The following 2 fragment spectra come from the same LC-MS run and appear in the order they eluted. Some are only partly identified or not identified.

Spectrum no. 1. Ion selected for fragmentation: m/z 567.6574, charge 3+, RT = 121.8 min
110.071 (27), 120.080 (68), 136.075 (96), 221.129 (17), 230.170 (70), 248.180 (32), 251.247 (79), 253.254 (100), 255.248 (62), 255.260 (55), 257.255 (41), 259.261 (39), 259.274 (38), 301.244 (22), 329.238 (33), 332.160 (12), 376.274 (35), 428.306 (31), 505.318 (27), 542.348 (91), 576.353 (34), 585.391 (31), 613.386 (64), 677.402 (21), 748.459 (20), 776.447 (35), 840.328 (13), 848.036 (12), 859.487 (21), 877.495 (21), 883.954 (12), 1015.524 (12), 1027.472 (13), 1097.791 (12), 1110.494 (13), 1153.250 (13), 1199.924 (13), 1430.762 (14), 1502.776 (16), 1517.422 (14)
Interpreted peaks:
mz,ion
376.274,y1 +K(tmt)
505.318,y2 +E
576.353,y3 +A
677.402,y4 +T
329.238,b1 +(tmt)-V
428.306,b2 +V
542.348,b3 +N
613.386,b4 +A
776.447,b5 +Y
877.495,b6 +T
859.487,b6-H2O
301.244,a1
585.391,a4
748.459,a5
120.080,Imm-F
136.075,Imm-Y
230.170,intact tag
Candidate sequences:
#1 (tmt)-VVNAYTFTAEK(tmt)	0.75
Observed mass: 1699.950 Da

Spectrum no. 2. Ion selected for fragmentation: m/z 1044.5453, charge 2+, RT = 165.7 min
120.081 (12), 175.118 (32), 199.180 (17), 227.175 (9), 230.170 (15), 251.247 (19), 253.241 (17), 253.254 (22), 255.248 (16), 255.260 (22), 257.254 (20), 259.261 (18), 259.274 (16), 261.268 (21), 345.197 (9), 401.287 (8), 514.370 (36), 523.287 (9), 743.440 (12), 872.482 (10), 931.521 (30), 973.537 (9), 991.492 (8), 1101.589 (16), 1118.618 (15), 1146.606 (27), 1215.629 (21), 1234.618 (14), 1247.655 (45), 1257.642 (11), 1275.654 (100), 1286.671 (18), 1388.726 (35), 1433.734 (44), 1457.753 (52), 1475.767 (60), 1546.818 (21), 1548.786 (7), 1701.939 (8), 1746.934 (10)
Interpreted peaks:
mz,ion
175.118,y1 +R
991.492,y8
1433.734,y12
227.175,b2 +LI
1215.629,y10-H2O
199.180,a2
120.081,Imm-F
Candidate sequences:
#1 LIQWNTVEINFGQLEQR	0.55
Observed mass: 2087.076 Da

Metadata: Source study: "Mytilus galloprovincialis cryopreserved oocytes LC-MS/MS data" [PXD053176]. Source organism: Mytilus galloprovincialis. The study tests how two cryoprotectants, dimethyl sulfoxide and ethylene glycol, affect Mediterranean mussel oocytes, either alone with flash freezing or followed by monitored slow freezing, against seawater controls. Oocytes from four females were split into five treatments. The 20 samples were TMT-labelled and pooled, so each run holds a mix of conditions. The enzyme used for digestion was trypsin. Instrument | LTQ Orbitrap Elite.